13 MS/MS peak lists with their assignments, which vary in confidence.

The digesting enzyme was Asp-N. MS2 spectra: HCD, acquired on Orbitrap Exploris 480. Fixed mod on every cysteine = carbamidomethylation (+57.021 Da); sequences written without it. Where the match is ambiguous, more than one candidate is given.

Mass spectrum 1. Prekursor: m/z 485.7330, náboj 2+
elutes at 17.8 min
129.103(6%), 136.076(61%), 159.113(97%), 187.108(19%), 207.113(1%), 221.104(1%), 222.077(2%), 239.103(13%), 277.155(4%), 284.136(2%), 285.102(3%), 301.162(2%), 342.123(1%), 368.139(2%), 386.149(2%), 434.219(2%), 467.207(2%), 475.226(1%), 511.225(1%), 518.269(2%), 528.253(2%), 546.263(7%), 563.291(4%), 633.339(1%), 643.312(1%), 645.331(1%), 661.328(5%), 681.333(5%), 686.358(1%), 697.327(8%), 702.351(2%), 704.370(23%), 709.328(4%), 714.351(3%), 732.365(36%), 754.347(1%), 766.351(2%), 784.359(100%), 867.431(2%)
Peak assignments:
m/z 239.103: y2+ +YG
m/z 697.327: y7+
m/z 784.359: y8+ +S
m/z 187.108: b2+ +SV
m/z 661.328: b7+
m/z 732.365: b8+ +A
m/z 766.351: y8-H2O+
m/z 643.312: b7-H2O+
m/z 714.351: b8-H2O+
m/z 159.113: a2+
m/z 704.370: a8+
m/z 301.162: int. SGR
m/z 136.076: Imm-Y
Proposed peptide: SVSGRSSAYG, probability 90%
Formula: C39H63N13O16
Peptide ends: one end was not made by the enzyme
Order not fixed by the main ion series: S1-V2, G4-S7, Y9-G10

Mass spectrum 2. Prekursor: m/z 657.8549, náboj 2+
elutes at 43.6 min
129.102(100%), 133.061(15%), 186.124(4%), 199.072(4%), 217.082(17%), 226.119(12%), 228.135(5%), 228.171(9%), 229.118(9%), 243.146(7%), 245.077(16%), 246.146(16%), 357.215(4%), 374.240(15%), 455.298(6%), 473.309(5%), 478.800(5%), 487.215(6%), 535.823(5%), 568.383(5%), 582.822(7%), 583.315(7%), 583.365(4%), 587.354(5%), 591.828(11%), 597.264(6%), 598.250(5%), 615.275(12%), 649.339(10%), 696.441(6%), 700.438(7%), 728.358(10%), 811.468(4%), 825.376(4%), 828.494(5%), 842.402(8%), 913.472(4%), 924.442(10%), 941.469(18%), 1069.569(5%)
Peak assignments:
m/z 133.061: y1+ +N
m/z 246.146: y2+ +L
m/z 374.240: y3+ +K
m/z 473.309: y4+ +V
m/z 587.354: y5+ +N
m/z 700.438: y6+ +L
m/z 828.494: y7+ +Q
m/z 478.800: y8++ +K
m/z 535.823: y9++ +N
m/z 245.077: b2+ +DE
m/z 487.215: b4+ +NK
m/z 615.275: b5+ +Q
m/z 728.358: b6+ +L
m/z 842.402: b7+ +N
m/z 941.469: b8+ +V
m/z 1069.569: b9+ +K
m/z 591.828: b10++ +L
m/z 228.135: y2-H2O+
m/z 229.118: y2-NH3+
m/z 357.215: y3-NH3+
m/z 455.298: y4-H2O+
m/z 811.468: y7-NH3+
m/z 597.264: b5-H2O+
m/z 598.250: b5-NH3+
m/z 825.376: b7-NH3+
m/z 924.442: b8-NH3+
m/z 582.822: b10-H2O++
m/z 583.315: b10-NH3++
m/z 217.082: a2+
m/z 913.472: a8+
m/z 649.339: precursor-NH3++
m/z 228.171: int. VK
m/z 243.146: int. NK
Proposed peptide: DENKQLNVKLN, probability 99%
Formula: C55H95N17O20
Peptide ends: one end was not made by the enzyme
Order not fixed by the main ion series: D1-E2

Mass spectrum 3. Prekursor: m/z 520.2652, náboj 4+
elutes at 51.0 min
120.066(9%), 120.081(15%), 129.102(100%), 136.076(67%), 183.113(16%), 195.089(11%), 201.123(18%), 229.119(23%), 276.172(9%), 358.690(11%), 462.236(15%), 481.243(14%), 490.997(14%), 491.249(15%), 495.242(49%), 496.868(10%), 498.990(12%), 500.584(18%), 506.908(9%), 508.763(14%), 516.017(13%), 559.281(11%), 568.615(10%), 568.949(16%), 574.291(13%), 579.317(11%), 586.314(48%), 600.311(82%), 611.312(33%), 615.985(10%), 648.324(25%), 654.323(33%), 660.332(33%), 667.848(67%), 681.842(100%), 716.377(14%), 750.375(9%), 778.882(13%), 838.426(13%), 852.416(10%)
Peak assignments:
m/z 579.317: y5+
m/z 716.377: y6+ +H
m/z 358.690: y6++
m/z 495.242: b9++
m/z 600.311: b11++ +PL
m/z 681.842: b12++ +Y
m/z 750.375: b13++ +H
m/z 500.584: b13+++
m/z 778.882: b14++ +G
m/z 852.416: b15++ +F
m/z 568.615: b15+++
m/z 611.312: b16+++ +K
m/z 654.323: b17+++ +E
m/z 229.119: y2-H2O+
m/z 195.089: int. HG
m/z 276.172: int. FK
m/z 462.236: int. GFKE
m/z 120.081: Imm-F
m/z 136.076: Imm-Y
m/z 568.949: b15+++ iso1
Proposed peptide: DSNSRRATTPLYHGFKEV, probability 90%
Formula: C90H140N28O29
Peptide ends: one end was not made by the enzyme
Order not fixed by the main ion series: D1-T9, P10-L11

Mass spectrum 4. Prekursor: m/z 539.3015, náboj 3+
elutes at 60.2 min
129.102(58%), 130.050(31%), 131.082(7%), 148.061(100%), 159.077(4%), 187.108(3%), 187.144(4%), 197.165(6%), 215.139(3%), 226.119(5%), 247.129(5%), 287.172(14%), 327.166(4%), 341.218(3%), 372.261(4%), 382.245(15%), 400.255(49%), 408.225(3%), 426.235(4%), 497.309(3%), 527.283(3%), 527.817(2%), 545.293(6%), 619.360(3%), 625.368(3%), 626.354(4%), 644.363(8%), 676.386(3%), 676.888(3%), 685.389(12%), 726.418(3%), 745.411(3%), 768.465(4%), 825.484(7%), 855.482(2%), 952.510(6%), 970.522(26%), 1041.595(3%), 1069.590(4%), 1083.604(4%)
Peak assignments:
m/z 148.061: y1+ +E
m/z 247.129: y2+ +V
m/z 159.077: b2+ +SA
m/z 287.172: b3+ +K
m/z 400.255: b4+ +L
m/z 497.309: b5+ +P
m/z 625.368: b6+ +Q
m/z 726.418: b7+ +T
m/z 825.484: b8+ +V
m/z 527.817: b10++ +KT
m/z 685.389: b13++ +LSD
m/z 130.050: y1-H2O+
m/z 382.245: b4-H2O+
m/z 619.360: b12-NH3++
m/z 676.386: b13-H2O++
m/z 131.082: a2+
m/z 372.261: a4+
m/z 187.144: int. TL-CO
m/z 215.139: int. TL
m/z 226.119: int. PQ
m/z 327.166: int. PQT
m/z 426.235: int. PQTV
m/z 676.888: b13-H2O++ iso1
Proposed peptide: SAKLPQTVKTLSDVE, probability 99%
Formula: C70H122N18O25
Peptide ends: one end was not made by the enzyme
Order not fixed by the main ion series: S1-A2, K9-T10, L11-D13

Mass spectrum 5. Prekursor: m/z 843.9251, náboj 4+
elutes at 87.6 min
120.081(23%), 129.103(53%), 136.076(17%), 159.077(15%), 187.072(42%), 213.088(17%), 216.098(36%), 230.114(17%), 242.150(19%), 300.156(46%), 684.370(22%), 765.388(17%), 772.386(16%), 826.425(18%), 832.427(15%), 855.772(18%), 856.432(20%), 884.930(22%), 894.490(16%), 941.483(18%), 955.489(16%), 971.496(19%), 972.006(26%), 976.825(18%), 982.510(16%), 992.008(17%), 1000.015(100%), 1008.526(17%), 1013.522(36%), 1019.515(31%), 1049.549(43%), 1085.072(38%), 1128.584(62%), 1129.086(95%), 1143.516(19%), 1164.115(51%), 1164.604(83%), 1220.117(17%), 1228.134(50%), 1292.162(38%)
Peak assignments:
m/z 684.370: y6+
m/z 1013.522: y9+ +SEL
m/z 971.496: y18++
m/z 1000.015: y19++ +G
m/z 1049.549: y20++ +V
m/z 1085.072: y21++ +A
m/z 1128.584: y22++ +S
m/z 1164.115: y23++ +A
m/z 1228.134: y24++ +Q
m/z 1292.162: y25++ +Q
m/z 187.072: b2+ +DA
m/z 300.156: b3+ +I
m/z 159.077: a2+
m/z 216.098: int. TN
m/z 230.114: int. QT
m/z 242.150: int. IQ
m/z 120.081: Imm-F
m/z 972.006: y18++ iso1
m/z 1129.086: y22++ iso1
Proposed peptide: DAIQTNFQQASAVGSSSRAQQALSELHTVEKA, probability 90%
Formula: C141H230N44O52
Peptide ends: one end was not made by the enzyme
Order not fixed by the main ion series: D1-A2, Q4-F7, S15-L23, S24-L26, H27-A32

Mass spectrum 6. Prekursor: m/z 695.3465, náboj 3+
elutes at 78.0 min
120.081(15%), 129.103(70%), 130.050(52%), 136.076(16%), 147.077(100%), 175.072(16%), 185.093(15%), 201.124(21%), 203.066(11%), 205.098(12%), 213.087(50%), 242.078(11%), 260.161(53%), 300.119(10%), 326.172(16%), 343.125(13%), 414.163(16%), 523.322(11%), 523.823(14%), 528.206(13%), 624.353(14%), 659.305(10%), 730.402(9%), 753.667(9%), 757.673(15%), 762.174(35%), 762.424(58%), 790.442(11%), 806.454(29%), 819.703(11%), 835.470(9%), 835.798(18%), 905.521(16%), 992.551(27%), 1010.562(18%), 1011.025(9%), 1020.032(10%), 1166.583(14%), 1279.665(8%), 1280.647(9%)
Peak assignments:
m/z 147.077: y1+ +Q
m/z 260.161: y2+ +L
m/z 806.454: y6+
m/z 905.521: y7+ +V
m/z 992.551: y8+ +S
m/z 203.066: b2+ +DS
m/z 659.305: b8+
m/z 130.050: y1-NH3+
m/z 242.078: b3-H2O+
m/z 343.125: b4-H2O+
m/z 414.163: b5-H2O+
m/z 528.206: b7-H2O+
m/z 175.072: a2+
m/z 201.124: int. IS
m/z 136.076: Imm-Y
Proposed peptide: DSGTAGGISSTSASVNRYILQ, probability 90%
Formula: C86H142N26O34
Peptide ends: one end was not made by the enzyme
Order not fixed by the main ion series: D1-S2, G3-I8, S9-A13, N16-I19

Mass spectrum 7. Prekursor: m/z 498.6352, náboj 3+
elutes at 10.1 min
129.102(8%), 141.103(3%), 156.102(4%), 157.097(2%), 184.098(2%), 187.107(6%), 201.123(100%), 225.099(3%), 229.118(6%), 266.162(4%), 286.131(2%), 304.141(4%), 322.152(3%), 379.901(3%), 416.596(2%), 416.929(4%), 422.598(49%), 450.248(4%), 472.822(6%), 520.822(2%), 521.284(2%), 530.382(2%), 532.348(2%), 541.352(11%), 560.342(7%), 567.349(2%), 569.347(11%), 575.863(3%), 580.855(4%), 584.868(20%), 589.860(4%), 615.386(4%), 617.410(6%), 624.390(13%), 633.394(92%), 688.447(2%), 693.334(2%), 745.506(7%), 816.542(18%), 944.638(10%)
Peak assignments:
m/z 530.382: y4+
m/z 617.410: y5+ +S
m/z 745.506: y6+ +K
m/z 816.542: y7+ +A
m/z 944.638: y8+ +K
m/z 472.822: y8++
m/z 541.352: y9++ +H
m/z 584.868: y10++ +S
m/z 633.394: y11++ +P
m/z 422.598: y11+++
m/z 229.118: b2+ +DI
m/z 129.102: y1-H2O+
m/z 532.348: y9-H2O++
m/z 575.863: y10-H2O++
m/z 624.390: y11-H2O++
m/z 201.123: a2+
m/z 187.107: int. SV
m/z 225.099: int. SH
m/z 266.162: int. HK
m/z 304.141: int. PSH-H2O
m/z 322.152: int. PSH
m/z 450.248: int. PSHK
m/z 521.284: int. PSHKA
Proposed peptide: DIPSHKAKSVRKK, probability 99%
Formula: C65H116N22O18
Peptide ends: one end was not made by the enzyme
Order not fixed by the main ion series: D1-I2, V10-K13

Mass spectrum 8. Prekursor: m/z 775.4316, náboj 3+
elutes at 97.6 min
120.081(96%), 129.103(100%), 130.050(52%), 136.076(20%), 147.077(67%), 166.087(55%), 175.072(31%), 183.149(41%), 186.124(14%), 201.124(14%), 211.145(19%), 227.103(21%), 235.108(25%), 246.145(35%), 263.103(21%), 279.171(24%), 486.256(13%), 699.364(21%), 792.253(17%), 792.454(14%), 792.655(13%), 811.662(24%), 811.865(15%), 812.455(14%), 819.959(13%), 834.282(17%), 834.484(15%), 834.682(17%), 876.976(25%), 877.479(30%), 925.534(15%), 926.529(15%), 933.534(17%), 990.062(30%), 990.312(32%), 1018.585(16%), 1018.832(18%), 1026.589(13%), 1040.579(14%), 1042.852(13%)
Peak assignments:
m/z 147.077: y1+ +Q
m/z 246.145: y2+ +V
m/z 486.256: b4+
m/z 699.364: b6+ +NV
m/z 812.455: b7+ +L
m/z 925.534: b8+ +L
m/z 1026.589: b9+ +T
m/z 819.959: b15++
m/z 876.976: b16++ +N
m/z 926.529: b17++ +V
m/z 130.050: y1-NH3+
m/z 877.479: b16++ iso1
Proposed peptide: DEKINVLLTKN[+0.9840]GVVNNVLNVQ, probability 80%; DEKINVLLTKNGVVN[+0.9840]NVLNVQ, probability 10%
Same sequence; the site is what is uncertain.

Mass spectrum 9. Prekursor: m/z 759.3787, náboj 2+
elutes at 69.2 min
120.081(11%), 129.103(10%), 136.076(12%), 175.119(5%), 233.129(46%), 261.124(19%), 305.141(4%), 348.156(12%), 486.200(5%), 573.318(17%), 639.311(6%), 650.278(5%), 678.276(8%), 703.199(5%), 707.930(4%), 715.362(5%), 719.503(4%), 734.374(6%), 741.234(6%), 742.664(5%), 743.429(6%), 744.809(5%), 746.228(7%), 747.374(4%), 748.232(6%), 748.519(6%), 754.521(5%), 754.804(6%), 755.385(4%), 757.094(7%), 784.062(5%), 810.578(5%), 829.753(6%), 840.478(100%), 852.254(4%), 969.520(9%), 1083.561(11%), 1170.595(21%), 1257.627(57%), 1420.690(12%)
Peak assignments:
m/z 175.119: y1+ +R
m/z 573.318: y5+
m/z 743.429: y7+ +GI
m/z 840.478: y8+ +P
m/z 969.520: y9+ +E
m/z 1083.561: y10+ +N
m/z 1170.595: y11+ +S
m/z 1257.627: y12+ +S
m/z 1420.690: y13+ +Y
m/z 261.124: b2+ +PY
m/z 348.156: b3+ +S
m/z 678.276: b6+ +SNE
m/z 233.129: a2+
m/z 650.278: a6+
m/z 136.076: Imm-Y
Proposed peptide: PYSSNEPGIGPLMR, probability 99%
Formula: C66H104N18O21S
Peptide ends: one end was not made by the enzyme
Order not fixed by the main ion series: G8-I9, G10-M13

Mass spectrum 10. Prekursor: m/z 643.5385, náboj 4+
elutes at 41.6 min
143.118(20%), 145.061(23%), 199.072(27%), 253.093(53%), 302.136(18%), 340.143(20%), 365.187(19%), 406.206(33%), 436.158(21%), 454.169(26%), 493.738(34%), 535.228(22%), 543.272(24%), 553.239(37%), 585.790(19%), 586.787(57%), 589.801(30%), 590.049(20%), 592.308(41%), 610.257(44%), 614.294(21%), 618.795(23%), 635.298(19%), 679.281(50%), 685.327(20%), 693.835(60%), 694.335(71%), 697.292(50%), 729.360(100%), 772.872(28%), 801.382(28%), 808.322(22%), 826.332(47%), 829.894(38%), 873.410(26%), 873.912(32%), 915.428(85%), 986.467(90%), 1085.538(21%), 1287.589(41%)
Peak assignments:
m/z 406.206: y4+
m/z 592.308: y6+ +SV
m/z 729.360: y7+ +H
m/z 365.187: y7++
m/z 915.428: y9+ +GE
m/z 986.467: y10+ +A
m/z 493.738: y10++
m/z 1085.538: y11+ +V
m/z 543.272: y11++
m/z 586.787: y12++ +S
m/z 1287.589: y13+ +D
m/z 693.835: y14++ +V
m/z 772.872: y16++ +SA
m/z 801.382: y17++ +G
m/z 829.894: y18++ +G
m/z 873.410: y19++ +S
m/z 253.093: b2+ +DH
m/z 454.169: b5+ +GGS
m/z 553.239: b6+ +V
m/z 610.257: b7+ +G
m/z 697.292: b8+ +S
m/z 826.332: b9+ +E
m/z 635.298: y13-H2O++
m/z 685.327: y14-NH3++
m/z 436.158: b5-H2O+
m/z 535.228: b6-H2O+
m/z 679.281: b8-H2O+
m/z 340.143: b8-H2O++
m/z 808.322: b9-H2O+
m/z 145.061: int. GS
m/z 302.136: int. VDS
m/z 694.335: y14++ iso1
m/z 873.912: y19++ iso1
Proposed peptide: DHGGSVGSESGGSAVDSVAGEHSVSGRS, probability 99%
Formula: C100H159N35O45
Peptide ends: one end was not made by the enzyme
Order not fixed by the main ion series: D1-H2, G3-S5, S13-A14, G20-E21, S23-V24, S25-S28

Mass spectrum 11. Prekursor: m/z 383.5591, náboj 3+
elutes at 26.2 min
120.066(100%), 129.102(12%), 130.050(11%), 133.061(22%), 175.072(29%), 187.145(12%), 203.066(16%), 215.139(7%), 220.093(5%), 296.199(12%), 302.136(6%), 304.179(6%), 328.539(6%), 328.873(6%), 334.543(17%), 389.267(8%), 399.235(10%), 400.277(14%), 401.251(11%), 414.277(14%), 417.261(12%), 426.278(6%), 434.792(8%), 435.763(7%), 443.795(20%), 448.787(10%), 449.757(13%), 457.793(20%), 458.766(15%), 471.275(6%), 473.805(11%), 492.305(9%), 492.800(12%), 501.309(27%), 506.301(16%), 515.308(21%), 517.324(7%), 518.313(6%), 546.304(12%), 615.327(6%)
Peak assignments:
m/z 120.066: y1+ +T
m/z 473.805: y8++
m/z 517.324: y9++ +S
m/z 203.066: b2+ +DS
m/z 458.766: b8++
m/z 515.308: b9++ +L
m/z 215.139: y2-H2O+
m/z 399.235: b7-H2O++
m/z 449.757: b8-H2O++
m/z 506.301: b9-H2O++
m/z 175.072: a2+
Proposed peptide: DSSKRKLTLT, probability 90%
Formula: C48H89N15O17
Peptide ends: one end was not made by the enzyme
Order not fixed by the main ion series: S3-T8

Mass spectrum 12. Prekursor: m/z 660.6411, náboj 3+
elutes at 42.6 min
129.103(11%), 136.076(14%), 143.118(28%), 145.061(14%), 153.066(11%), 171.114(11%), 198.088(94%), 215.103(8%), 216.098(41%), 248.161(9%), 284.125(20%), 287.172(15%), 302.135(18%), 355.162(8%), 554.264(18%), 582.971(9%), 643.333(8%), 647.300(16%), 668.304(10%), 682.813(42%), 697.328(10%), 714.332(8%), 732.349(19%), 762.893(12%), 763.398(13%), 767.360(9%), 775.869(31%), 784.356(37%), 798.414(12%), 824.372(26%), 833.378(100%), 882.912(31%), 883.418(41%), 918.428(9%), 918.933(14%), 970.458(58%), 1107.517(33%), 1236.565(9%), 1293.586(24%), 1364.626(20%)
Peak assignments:
m/z 697.328: y7+
m/z 784.356: y8+ +S
m/z 883.418: y9+ +V
m/z 970.458: y10+ +S
m/z 1107.517: y11+ +H
m/z 554.264: y11++
m/z 1236.565: y12+ +E
m/z 1293.586: y13+ +G
m/z 647.300: y13++
m/z 1364.626: y14+ +A
m/z 682.813: y14++
m/z 732.349: y15++ +V
m/z 775.869: y16++ +S
m/z 833.378: y17++ +D
m/z 882.912: y18++ +V
m/z 918.428: y19++ +A
m/z 145.061: b2+ +GS
m/z 216.098: b3+ +A
m/z 767.360: y16-NH3++
m/z 824.372: y17-H2O++
m/z 198.088: b3-H2O+
m/z 143.118: int. AV-CO
m/z 171.114: int. AV
m/z 215.103: int. VD
m/z 284.125: int. VDS-H2O
m/z 302.135: int. VDS
m/z 136.076: Imm-Y
m/z 918.933: y19++ iso1
Proposed peptide: GSAVDSVAGEHSVSGRSSAYG, probability 99%
Formula: C80H126N26O33
Peptide ends: one end was not made by the enzyme
Order not fixed by the main ion series: G1-S2, G15-G21

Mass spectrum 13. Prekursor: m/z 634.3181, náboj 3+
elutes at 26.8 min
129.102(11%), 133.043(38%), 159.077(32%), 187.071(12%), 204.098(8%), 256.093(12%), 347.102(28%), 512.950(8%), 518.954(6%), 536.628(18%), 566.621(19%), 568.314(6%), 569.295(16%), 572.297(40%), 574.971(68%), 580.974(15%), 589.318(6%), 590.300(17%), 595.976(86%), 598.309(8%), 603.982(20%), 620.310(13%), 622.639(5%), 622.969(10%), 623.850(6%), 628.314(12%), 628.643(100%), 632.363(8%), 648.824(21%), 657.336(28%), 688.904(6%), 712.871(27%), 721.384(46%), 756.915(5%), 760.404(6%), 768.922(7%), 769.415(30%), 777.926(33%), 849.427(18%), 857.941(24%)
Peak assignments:
m/z 657.336: y10++
m/z 721.384: y11++ +K
m/z 777.926: y12++ +L
m/z 518.954: y12+++
m/z 857.941: y13++ +C
m/z 572.297: y13+++
m/z 595.976: y14+++ +A
m/z 187.071: b2+ +DA
m/z 347.102: b3+ +C
m/z 620.310: y9-NH3++
m/z 648.824: y10-NH3++
m/z 712.871: y11-NH3++
m/z 769.415: y12-NH3++
m/z 849.427: y13-NH3++
m/z 159.077: a2+
m/z 628.314: precursor-H2O+++
m/z 628.643: precursor-NH3+++
m/z 133.043: Imm-C(cam)
Proposed peptide: DACLKGNFRGRRYKC, probability 90%
Formula: C79H129N29O22S2
Peptide ends: one end was not made by the enzyme
Order not fixed by the main ion series: G6-C15